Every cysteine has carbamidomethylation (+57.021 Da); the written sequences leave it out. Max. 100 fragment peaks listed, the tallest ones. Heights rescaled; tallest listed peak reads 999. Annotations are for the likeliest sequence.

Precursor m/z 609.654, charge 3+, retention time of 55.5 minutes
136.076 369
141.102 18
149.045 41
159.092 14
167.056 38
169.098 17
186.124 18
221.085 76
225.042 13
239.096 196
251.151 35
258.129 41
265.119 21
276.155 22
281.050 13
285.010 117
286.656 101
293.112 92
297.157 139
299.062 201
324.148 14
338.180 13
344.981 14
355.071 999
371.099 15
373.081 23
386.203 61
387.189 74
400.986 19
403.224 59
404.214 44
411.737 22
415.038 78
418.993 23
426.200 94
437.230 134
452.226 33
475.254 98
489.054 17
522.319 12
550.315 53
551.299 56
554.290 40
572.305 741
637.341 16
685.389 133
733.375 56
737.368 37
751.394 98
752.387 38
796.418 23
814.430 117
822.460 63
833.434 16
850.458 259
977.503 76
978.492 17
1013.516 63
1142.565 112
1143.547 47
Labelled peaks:
276.155: y2 +EK
404.214: y3 +Q
475.254: y4 +A
572.305: y5 +P
286.656: y5^2+
685.389: y6 +I
814.430: y7 +E
977.503: y8 +Y
437.230: b3 +LWH
550.315: b4 +L
637.341: b5 +S
751.394: b6 +N
850.458: b7 +V
1013.516: b8 +Y
1142.565: b9 +E
386.203: y3-18
387.189: y3-17
554.290: y5-18
796.418: y7-18
733.375: b6-18
833.434: b7-17
522.319: a4
822.460: a7
141.102: int. PA-28
169.098: int. PA
251.151: int. HL
265.119: int. YE-28
293.112: int. YE
297.157: int. PAQ
324.148: int. WH
338.180: int. HLS
426.200: int. PAQE
452.226: int. HLSN
136.076: imm. Y
159.092: imm. W
Suggested sequence: LWHLSNVYEIPAQEK 99%
PTMs: none; Monoisotopic mass: 1825.9363 Da; Bonds covered: 11 of 14; From protein: Acetylornithine aminotransferase (argD, Q57F57); Position in protein: 67-81; Organism: Brucella abortus; Observed mass: 1825.940 Da; Order not shown by the fragments: L1-H3, E14-K15

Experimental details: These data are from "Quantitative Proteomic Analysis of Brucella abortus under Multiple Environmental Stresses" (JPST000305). Organism(s): Brucella abortus. Recorded for this sample: strain: 104-M; material: cells. The digest was prepared with trypsin. Run on Q Exactive.